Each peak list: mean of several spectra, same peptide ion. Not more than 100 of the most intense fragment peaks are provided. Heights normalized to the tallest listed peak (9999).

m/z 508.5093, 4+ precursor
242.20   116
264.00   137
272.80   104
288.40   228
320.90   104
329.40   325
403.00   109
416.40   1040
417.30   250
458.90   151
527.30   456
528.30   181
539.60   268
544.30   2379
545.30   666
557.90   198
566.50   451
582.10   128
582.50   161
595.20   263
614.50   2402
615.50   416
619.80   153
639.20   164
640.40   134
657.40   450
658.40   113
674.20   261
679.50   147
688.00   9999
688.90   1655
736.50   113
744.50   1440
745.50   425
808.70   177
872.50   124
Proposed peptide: AEDHNNQHAPLFLQQLR [near certain, 99%]
PTMs: none; Molecular formula: C88H135N29O27; Calculated mass: 2030.0082 Da; Explained intensity: 75%
What each peak is:
688.00 → b12^2
614.50 → b11^2
544.30 → y4
744.50 → b13^2
416.40 → y3
545.30 → y4+i
657.40 → y5
329.40 → y5^2
417.30 → y3+i
288.40 → y2
658.40 → y5+i

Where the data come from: Taxon: Escherichia coli. Method used for fragmentation: CID. Fragment masses are of low resolution, good to about 0.5 m/z.